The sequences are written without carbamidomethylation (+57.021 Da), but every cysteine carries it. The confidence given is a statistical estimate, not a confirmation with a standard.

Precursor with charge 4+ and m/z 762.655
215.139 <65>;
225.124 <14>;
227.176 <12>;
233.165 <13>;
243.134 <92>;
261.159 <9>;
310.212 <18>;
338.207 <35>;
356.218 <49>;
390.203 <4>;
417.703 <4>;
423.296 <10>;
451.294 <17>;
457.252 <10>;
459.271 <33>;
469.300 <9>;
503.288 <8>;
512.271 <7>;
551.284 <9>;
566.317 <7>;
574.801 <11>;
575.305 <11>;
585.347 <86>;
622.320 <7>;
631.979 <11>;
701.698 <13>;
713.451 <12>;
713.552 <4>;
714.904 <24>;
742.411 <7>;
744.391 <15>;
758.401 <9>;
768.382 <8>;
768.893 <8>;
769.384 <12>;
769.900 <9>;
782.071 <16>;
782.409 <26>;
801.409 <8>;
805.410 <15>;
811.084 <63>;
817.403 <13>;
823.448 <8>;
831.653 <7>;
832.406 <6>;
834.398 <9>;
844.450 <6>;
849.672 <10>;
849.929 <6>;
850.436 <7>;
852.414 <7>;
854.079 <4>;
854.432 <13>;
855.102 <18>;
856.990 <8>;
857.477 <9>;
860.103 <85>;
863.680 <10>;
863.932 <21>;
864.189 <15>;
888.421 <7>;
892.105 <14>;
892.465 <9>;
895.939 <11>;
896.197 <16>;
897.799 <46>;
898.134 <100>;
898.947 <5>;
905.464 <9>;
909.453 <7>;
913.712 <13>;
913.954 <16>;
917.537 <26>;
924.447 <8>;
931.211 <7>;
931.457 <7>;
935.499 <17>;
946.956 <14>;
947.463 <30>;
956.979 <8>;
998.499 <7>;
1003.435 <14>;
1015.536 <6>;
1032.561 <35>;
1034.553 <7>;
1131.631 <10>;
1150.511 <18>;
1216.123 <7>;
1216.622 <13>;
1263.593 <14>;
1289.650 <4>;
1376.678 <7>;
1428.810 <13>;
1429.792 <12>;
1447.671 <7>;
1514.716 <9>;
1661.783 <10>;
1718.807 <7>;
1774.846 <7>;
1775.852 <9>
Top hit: ELILFSNSDNERSIPSLVDGFKPGQRK at M+1
Confidence: fair
Other contenders: ELILFSN[Deamidated]SDNERSIPSLVDGFKPGQRK - speculative
Protein: DNA topoisomerase 2-beta (TOP2B, Q02880)
Location: 723-749
Neutral mass: 3046.591 Da (M+1 peak)
Peak labels for the leading candidate: 585.347 is y5, 713.451 is y6, 917.537 is y8, 459.271 is y8(2+), 1032.561 is y9, 1131.631 is y10, 566.317 is y10(2+), 1428.810 is y13, 714.904 is y13(2+), 782.071 is y21(3+), 1216.123 is y22(2+), 811.084 is y22(3+), 1289.650 is y23(2+), 860.103 is y23(3+), 897.799 is y24(3+), 935.499 is y25(3+), 243.134 is b2, 356.218 is b3, 469.300 is b4, 1015.536 is y9-NH3, 225.124 is b2-H2O, 338.207 is b3-H2O, 451.294 is b4-H2O, 849.929 is b15-NH3(2+), 215.139 is a2, 227.176 is internal-LI, 233.165 is internal-LF-CO, 261.159 is internal-LF, 512.271 is internal-PSLVD, 782.409 is y21(3+) iso1, 850.436 is b15-NH3(2+) iso1, 898.134 is y24(3+) iso1, 1216.622 is y22(2+) iso1

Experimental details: The specimen is from Homo sapiens. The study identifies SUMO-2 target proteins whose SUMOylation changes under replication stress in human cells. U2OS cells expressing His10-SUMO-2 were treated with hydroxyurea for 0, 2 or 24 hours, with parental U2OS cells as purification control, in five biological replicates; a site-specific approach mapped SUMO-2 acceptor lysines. Recorded for this sample: strain: U2OS; treatment: hydroxyurea; time: 2 h; extract: His10-SUMO-2 conjugate purification (denaturing). Proteins were cut into peptides with trypsin. Fragmentation technique: HCD.